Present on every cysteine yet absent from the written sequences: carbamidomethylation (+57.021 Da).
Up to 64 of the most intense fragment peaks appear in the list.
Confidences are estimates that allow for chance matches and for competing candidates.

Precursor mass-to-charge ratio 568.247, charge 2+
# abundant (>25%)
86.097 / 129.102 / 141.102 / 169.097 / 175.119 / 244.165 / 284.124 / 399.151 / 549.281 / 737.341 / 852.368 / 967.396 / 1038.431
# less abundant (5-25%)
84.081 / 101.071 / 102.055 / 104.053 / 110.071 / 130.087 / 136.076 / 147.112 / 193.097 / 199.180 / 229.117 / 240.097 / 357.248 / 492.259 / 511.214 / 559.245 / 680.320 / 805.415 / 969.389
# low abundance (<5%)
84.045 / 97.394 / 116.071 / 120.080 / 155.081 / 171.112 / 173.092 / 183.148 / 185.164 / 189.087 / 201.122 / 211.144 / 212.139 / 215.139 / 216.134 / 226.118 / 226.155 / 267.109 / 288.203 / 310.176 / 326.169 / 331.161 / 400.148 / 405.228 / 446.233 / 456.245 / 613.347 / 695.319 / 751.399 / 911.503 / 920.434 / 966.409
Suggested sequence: PADDGMGSMVR
Certainty: 0.99
Competing matches: nothing close
PTMs: none
Matched intensity: 60%
Backbone bonds with an ion: 9 of 10
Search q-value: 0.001
Protein: Protein lethal(2) giant larvae (NEZAVI_LOCUS6088, A0A9P0H5N9)
Position in protein: 678-688
Observed mass: 1134.479 Da
Fragment matches:
- 175.119: y1+
- 405.228: y3+
- 492.259: y4+
- 549.281: y5+
- 680.320: y6+
- 737.341: y7+
- 852.368: y8+
- 967.396: y9+
- 1038.431: y10+
- 169.097: b2+
- 284.124: b3+
- 399.151: b4+
- 141.102: a2+
- 559.245: parent-H2O++
- 104.053: immonium M

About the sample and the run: Source species: Nezara viridula. Sample conditions: material: salivary glands; sex and stage: mature female; extract: soluble protein extract, trypsin digest. The protein sample was treated with trypsin for digestion. The mass spectrometer was Q Exactive Plus.